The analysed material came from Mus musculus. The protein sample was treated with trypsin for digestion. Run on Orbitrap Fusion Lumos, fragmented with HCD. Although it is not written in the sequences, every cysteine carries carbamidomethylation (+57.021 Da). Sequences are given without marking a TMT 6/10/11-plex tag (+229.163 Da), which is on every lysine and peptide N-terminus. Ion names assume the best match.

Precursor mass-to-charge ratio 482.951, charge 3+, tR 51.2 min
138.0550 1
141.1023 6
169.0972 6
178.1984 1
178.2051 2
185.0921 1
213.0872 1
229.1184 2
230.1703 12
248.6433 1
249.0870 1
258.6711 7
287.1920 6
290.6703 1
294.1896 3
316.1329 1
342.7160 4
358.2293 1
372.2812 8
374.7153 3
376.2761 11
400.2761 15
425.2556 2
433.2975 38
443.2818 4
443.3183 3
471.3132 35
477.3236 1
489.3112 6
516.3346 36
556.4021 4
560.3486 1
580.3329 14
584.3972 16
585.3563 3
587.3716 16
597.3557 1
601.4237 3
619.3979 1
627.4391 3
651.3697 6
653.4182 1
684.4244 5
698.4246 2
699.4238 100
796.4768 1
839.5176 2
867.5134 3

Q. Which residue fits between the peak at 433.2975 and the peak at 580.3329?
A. Between the peaks lies a gap of 147.0354, matching methionine (M) with oxidation, for which the residue mass is 147.0354.

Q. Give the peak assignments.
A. 376.28 (y1 +K) | 433.30 (y2 +G) | 580.33 (y3 +M(+15.99)) | 290.67 (y3^2+) | 651.37 (y4 +A) | 374.72 (y5^2+ +P) | 287.19 (b1 +G) | 400.28 (b2 +I) | 471.31 (b3 +A) | 584.40 (b4 +L) | 699.42 (b5 +D) | 796.48 (b6 +P) | 867.51 (b7 +A) | 516.33 (y3-CH4SO) | 258.67 (y3-CH4SO^2+) | 587.37 (y4-CH4SO) | 684.42 (y5-CH4SO) | 342.72 (y5-CH4SO^2+) | 372.28 (a2) | 443.32 (a3) | 556.40 (a4) | 839.52 (a7) | 141.10 (int. PA-CO) | 169.10 (int. PA) | 185.09 (int. DP-CO) | 213.09 (int. DP) | 229.12 (int. LD) | 316.13 (int. PAM(+15.99)) | 230.17 (tag ion)

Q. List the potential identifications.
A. GIALDPAM(+15.99)GK
Estimated probability: 0.99

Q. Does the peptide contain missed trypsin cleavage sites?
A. Zero missed sites.

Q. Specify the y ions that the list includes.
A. y1, y2, y3, y4 and y5.

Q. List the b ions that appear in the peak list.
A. b1, b2, b3, b4, b5, b6 and b7.